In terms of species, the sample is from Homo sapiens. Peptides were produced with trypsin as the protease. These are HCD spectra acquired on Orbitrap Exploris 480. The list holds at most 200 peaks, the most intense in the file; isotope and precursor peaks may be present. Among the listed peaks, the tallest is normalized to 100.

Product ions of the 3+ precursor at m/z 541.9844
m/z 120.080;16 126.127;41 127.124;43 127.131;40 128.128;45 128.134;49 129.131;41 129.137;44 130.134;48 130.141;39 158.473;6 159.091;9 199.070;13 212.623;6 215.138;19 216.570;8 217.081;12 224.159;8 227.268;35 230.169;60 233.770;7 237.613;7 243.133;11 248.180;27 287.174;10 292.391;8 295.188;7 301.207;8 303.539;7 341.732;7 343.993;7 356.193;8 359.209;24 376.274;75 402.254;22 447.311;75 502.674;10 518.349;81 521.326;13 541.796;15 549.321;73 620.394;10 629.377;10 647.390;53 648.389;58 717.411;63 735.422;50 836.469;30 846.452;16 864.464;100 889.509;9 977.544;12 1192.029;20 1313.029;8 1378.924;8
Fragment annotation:
| m/z | ion |
|---|---|
| 376.274 | y_1 +K(tmt) |
| 447.311 | y_2 +A |
| 224.159 | y_2²⁺ |
| 518.349 | y_3 +A |
| 647.390 | y_4 +E |
| 889.509 | y_6 +EL |
| 359.209 | y_8³⁺ +VS |
| 301.207 | b_1 +(tmt)-A |
| 402.254 | b_2 +T |
| 549.321 | b_3 +F |
| 648.389 | b_4 +V |
| 735.422 | b_5 +S |
| 864.464 | b_6 +E |
| 977.544 | b_7 +L |
| 629.377 | y_4-H2O |
| 717.411 | b_5-H2O |
| 846.452 | b_6-H2O |
| 521.326 | a_3 |
| 620.394 | a_4 |
| 836.469 | a_6 |
| 199.070 | int. SE-H2O |
| 215.138 | int. EL-CO |
| 217.081 | int. SE |
| 243.133 | int. EL |
| 120.080 | imm F |
| 230.169 | cleaved tag |
| 126.127 | reporter |
| 127.124 | reporter |
| 127.131 | reporter |
| 128.128 | reporter |
| 128.134 | reporter |
| 129.131 | reporter |
| 129.137 | reporter |
| 130.134 | reporter |
| 130.141 | reporter |
Possible identities:
1. (tmt)-ATFVSELEAAK(tmt) [99%]
Formula: C68[13C]8H124N14[15N]2O22 | Matched intensity: 86% | Bond coverage: 10 of 10 | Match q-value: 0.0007 | Protein's organism: Homo sapiens